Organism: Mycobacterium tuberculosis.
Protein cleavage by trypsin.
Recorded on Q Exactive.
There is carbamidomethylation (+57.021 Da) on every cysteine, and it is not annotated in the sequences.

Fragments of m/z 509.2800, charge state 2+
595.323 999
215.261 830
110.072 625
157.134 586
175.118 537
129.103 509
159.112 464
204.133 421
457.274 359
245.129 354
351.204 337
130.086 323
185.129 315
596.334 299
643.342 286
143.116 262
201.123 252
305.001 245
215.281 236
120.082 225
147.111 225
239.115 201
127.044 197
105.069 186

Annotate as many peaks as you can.
| m/z | ion |
|---|---|
| 595.323 | y5 |
| 110.072 | imm. H |
| 157.134 | a2 |
| 129.103 | y1-H2O |
| 204.133 | y2 |
| 245.129 | int PF |
| 351.204 | y3 |
| 130.086 | y1-NH3 |
| 185.129 | b2 |
| 120.082 | imm. F |
| 147.111 | y1 |
| 239.115 | int TH |

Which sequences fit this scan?
* IATHPFFGK: secure, 99%

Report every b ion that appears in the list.
b2.